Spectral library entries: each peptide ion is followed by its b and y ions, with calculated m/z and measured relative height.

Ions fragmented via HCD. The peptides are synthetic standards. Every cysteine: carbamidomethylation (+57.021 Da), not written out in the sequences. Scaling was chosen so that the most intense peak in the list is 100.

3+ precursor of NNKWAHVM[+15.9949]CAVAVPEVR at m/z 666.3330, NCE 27
productMz 175.119 rel 7 annotation y1
productMz 229.093 rel 16 annotation b2
productMz 250.645 rel 10 annotation y4²⁺
productMz 274.187 rel 37 annotation y2
productMz 357.188 rel 3 annotation b3
productMz 376.185 rel 5 annotation b6²⁺
productMz 403.230 rel 2 annotation y3
productMz 425.720 rel 8 annotation b7²⁺
productMz 499.237 rel 18 annotation b8²⁺
productMz 500.283 rel 85 annotation y4
productMz 543.267 rel 7 annotation b4
productMz 574.284 rel 13 annotation y10²⁺
productMz 579.253 rel 14 annotation b9²⁺
productMz 599.351 rel 34 annotation y5
productMz 614.305 rel 9 annotation b5
productMz 614.771 rel 46 annotation b10²⁺
productMz 664.305 rel 46 annotation b11²⁺
productMz 670.388 rel 100 annotation y6
productMz 692.347 rel 25 annotation y12²⁺
productMz 699.824 rel 45 annotation b12²⁺
productMz 727.866 rel 22 annotation y13²⁺
productMz 749.358 rel 26 annotation b13²⁺
productMz 751.363 rel 16 annotation b6
productMz 769.457 rel 58 annotation y7
productMz 820.905 rel 70 annotation y14²⁺
productMz 840.494 rel 23 annotation y8
productMz 850.432 rel 9 annotation b7
productMz 862.406 rel 8 annotation b15²⁺
productMz 884.953 rel 53 annotation y15²⁺
productMz 941.974 rel 3 annotation y16²⁺
productMz 997.467 rel 3 annotation b8
productMz 1000.524 rel 21 annotation y9
productMz 1147.560 rel 10 annotation y10
productMz 1246.628 rel 3 annotation y11

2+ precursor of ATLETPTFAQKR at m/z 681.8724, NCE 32
productMz 173.092 rel 10 annotation b2
productMz 175.119 rel 7 annotation y1
productMz 286.176 rel 3 annotation b3
productMz 303.214 rel 2 annotation y2
productMz 375.716 rel 2 annotation y6²⁺
productMz 415.219 rel 8 annotation b4
productMz 424.243 rel 18 annotation y7²⁺
productMz 431.272 rel 2 annotation y3
productMz 474.767 rel 14 annotation y8²⁺
productMz 502.310 rel 7 annotation y4
productMz 516.266 rel 4 annotation b5
productMz 539.288 rel 2 annotation y9²⁺
productMz 595.830 rel 6 annotation y10²⁺
productMz 646.354 rel 3 annotation y11²⁺
productMz 649.378 rel 7 annotation y5
productMz 750.426 rel 8 annotation y6
productMz 847.478 rel 100 annotation y7
productMz 932.472 rel 1 annotation b9
productMz 948.526 rel 33 annotation y8
productMz 1077.569 rel 23 annotation y9
productMz 1190.653 rel 6 annotation y10

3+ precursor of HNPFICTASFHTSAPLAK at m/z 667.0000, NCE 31
productMz 147.113 rel 14 annotation y1
productMz 218.150 rel 14 annotation y2
productMz 252.109 rel 100 annotation b2
productMz 305.161 rel 1 annotation b5²⁺
productMz 331.234 rel 1 annotation y3
productMz 412.735 rel 6 annotation y8²⁺
productMz 428.287 rel 24 annotation y4
productMz 486.269 rel 1 annotation y9²⁺
productMz 496.230 rel 5 annotation b4
productMz 499.324 rel 5 annotation y5
productMz 529.785 rel 2 annotation y10²⁺
productMz 565.304 rel 2 annotation y11²⁺
productMz 586.356 rel 8 annotation y6
productMz 609.314 rel 7 annotation b5
productMz 615.828 rel 2 annotation y12²⁺
productMz 656.798 rel 3 annotation b11²⁺
productMz 687.404 rel 17 annotation y7
productMz 695.843 rel 11 annotation y13²⁺
productMz 707.322 rel 2 annotation b12²⁺
productMz 750.838 rel 3 annotation b13²⁺
productMz 752.385 rel 11 annotation y14²⁺
productMz 769.345 rel 3 annotation b6
productMz 786.357 rel 11 annotation b14²⁺
productMz 824.462 rel 12 annotation y8
productMz 825.919 rel 5 annotation y15²⁺
productMz 834.883 rel 2 annotation b15²⁺
productMz 870.393 rel 1 annotation b7
productMz 874.445 rel 30 annotation y16²⁺
productMz 891.425 rel 3 annotation b16²⁺
productMz 926.944 rel 1 annotation b17²⁺
productMz 931.467 rel 3 annotation y17²⁺
productMz 941.430 rel 2 annotation b8
productMz 971.531 rel 5 annotation y9
productMz 1028.462 rel 2 annotation b9
productMz 1058.563 rel 9 annotation y10
productMz 1129.600 rel 8 annotation y11
productMz 1175.530 rel 2 annotation b10
productMz 1230.648 rel 7 annotation y12
productMz 1390.678 rel 13 annotation y13
productMz 1503.762 rel 5 annotation y14
productMz 1650.831 rel 1 annotation y15

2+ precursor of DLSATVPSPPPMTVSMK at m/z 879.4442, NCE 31
productMz 147.113 rel 4 annotation y1
productMz 229.118 rel 11 annotation b2
productMz 278.153 rel 1 annotation y2
productMz 316.150 rel 11 annotation b3
productMz 365.185 rel 4 annotation y3
productMz 387.187 rel 5 annotation b4
productMz 445.727 rel 1 annotation y8²⁺
productMz 464.254 rel 1 annotation y4
productMz 488.235 rel 7 annotation b5
productMz 494.254 rel 15 annotation y9²⁺
productMz 565.301 rel 3 annotation y5
productMz 586.296 rel 1 annotation y11²⁺
productMz 587.304 rel 4 annotation b6
productMz 793.395 rel 7 annotation y7
productMz 890.447 rel 18 annotation y8
productMz 987.500 rel 100 annotation y9
productMz 1074.532 rel 9 annotation y10
productMz 1171.585 rel 96 annotation y11
productMz 1270.653 rel 4 annotation y12
productMz 1371.701 rel 4 annotation y13